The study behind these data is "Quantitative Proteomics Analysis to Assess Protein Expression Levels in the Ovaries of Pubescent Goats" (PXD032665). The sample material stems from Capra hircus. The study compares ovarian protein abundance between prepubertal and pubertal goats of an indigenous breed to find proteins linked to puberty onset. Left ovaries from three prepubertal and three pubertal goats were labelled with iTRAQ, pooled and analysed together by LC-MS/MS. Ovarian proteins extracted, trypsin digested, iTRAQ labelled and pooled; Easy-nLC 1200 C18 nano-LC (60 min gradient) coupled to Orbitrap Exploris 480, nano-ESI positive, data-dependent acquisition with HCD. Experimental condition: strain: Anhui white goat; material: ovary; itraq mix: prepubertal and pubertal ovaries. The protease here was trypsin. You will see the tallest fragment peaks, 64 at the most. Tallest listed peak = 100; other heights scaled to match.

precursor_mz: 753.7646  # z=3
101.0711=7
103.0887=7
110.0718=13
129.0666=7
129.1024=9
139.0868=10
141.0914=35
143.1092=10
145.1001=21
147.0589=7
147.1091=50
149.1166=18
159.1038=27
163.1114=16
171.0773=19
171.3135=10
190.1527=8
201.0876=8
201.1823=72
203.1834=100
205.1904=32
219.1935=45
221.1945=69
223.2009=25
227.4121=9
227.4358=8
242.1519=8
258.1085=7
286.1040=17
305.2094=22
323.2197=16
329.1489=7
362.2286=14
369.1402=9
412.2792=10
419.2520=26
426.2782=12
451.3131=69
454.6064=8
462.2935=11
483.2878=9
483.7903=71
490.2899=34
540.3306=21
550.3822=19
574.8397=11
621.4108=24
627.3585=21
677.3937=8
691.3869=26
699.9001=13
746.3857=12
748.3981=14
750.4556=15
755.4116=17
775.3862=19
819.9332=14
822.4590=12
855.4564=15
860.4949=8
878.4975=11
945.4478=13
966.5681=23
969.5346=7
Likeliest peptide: (itraq8)-NK(itraq8)DLC(pam)QQEAVK(itraq8)
Probability: 90%
Mods: an iTRAQ 8-plex tag on the N-terminus, an iTRAQ 8-plex tag on K2, propionamide on C5 and an iTRAQ 8-plex tag on K11 | Formula: C76[13C]21H167N26[15N]3O29S | Monoisotopic mass: 2258.2821 Da | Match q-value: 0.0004 | Neutral mass: 2258.272 Da | Order not shown by the fragments: none
Ions assigned:
483.7903: b3^2
451.3131: y1
691.3869: b6^2
419.2520: b1
621.4108: y3
966.5681: b3
305.2094: cleaved tag
540.3306: b4^2
627.3585: b5^2
550.3822: y2
755.4116: b7^2
855.4564: b9^2
750.4556: y4
819.9332: b8^2
426.2782: b2^2
860.4949: y5-H2O
101.0711: imm(Q)